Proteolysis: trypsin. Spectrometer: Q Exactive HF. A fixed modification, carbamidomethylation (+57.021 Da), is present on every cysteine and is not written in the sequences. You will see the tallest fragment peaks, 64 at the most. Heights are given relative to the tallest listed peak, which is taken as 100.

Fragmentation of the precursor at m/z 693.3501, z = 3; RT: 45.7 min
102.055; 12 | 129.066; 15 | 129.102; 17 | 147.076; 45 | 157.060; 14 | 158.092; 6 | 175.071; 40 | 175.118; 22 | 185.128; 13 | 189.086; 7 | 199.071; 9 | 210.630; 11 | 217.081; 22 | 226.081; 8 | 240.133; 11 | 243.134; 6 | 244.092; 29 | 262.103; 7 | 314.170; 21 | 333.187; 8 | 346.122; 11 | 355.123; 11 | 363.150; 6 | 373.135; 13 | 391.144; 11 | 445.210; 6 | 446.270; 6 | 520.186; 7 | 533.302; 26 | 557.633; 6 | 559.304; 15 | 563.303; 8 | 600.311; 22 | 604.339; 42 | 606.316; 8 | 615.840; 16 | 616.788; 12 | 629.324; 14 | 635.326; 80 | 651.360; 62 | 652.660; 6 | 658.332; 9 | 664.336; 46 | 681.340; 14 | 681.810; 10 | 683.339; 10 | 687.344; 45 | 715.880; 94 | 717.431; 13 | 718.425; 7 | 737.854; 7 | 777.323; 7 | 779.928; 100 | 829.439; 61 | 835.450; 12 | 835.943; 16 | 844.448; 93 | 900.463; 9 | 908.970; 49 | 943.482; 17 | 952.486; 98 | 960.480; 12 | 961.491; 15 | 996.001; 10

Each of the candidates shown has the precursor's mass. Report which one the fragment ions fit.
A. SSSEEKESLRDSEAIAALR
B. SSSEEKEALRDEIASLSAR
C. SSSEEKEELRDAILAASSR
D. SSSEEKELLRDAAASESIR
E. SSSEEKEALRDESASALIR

Best fit: B

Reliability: very high, 99%
Peak annotations: y1 at 175.12, y3 at 333.19, y4 at 446.27, y5 at 533.30, y6 at 604.34, y9 at 961.49, y10²⁺ at 559.30, y11²⁺ at 615.84, y12²⁺ at 651.36, y13²⁺ at 715.88, y14²⁺ at 779.93, y15²⁺ at 844.45, y16²⁺ at 908.97, y16³⁺ at 606.32, y17²⁺ at 952.49, y17³⁺ at 635.33, y18²⁺ at 996.00, y18³⁺ at 664.34, b2 at 175.07, b3 at 262.10, b4 at 391.14, b5 at 520.19, b7 at 777.32, b11²⁺ at 616.79, b13²⁺ at 737.85, y1-NH3 at 158.09, y8-NH3 at 829.44, y9-H2O at 943.48, y15-H2O²⁺ at 835.45, y15-NH3²⁺ at 835.94, y16-NH3²⁺ at 900.46, b2-H2O at 157.06, b3-H2O at 244.09, b4-H2O at 373.14, a2 at 147.08, a4 at 363.15, precursor-H2O³⁺ at 687.34, internal AL at 185.13, internal SE-CO at 189.09, internal SE-H2O at 199.07, internal SE at 217.08, internal EI at 243.13, internal EAL at 314.17, internal SEE at 346.12, imm(E) at 102.06